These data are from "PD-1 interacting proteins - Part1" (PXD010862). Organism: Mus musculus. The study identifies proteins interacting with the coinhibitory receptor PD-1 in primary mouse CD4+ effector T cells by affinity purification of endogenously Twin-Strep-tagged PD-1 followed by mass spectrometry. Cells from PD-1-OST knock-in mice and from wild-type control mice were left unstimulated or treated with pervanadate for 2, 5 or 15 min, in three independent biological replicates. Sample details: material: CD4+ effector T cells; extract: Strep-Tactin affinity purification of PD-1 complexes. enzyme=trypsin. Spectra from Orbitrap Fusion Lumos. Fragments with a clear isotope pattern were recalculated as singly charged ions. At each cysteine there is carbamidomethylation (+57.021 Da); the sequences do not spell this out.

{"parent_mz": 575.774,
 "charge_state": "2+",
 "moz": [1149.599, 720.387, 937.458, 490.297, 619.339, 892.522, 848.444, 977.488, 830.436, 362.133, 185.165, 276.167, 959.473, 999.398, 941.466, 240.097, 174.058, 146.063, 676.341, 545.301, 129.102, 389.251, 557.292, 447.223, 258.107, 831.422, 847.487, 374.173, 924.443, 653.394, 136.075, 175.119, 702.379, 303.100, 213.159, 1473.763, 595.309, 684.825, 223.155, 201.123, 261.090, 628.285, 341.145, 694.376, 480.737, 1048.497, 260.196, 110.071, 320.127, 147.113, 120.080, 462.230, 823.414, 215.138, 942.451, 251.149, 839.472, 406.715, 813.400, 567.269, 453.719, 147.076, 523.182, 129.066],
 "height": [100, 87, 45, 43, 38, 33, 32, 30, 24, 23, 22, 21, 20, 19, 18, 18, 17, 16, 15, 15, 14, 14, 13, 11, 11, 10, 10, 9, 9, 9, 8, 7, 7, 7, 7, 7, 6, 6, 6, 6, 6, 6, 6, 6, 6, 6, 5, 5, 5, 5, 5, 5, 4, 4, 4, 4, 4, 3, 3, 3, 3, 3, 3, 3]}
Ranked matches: {"[+42.0106]-MEQTETLTR": 0.99}
Modified residues: acetylation on the N-terminus
Molecular formula: C46H79N13O19S
Theoretical neutral mass: 1149.5336 Da
Explained intensity: 45%
Bond coverage: 8 of 8
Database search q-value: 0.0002
From protein: ArhGAP9 (Arhgap9, Q1HDU4)
Protein positions: 176-184
Order taken from the database: none
Matched peaks: y1 = 175.119, y2 = 276.167, y3 = 389.251, y4 = 490.297, y5 = 619.339, y6 = 720.387, y7 = 848.444, y8 = 977.488, b1 = 174.058, b2 = 303.100, y6-18 = 702.379, y7-18 = 830.436, y7-17 = 831.422, y8-18 = 959.473, y8-17(2+) = 480.737, a1 = 146.063, internal TL = 215.138, internal EQ-18 = 240.097, internal EQ = 258.107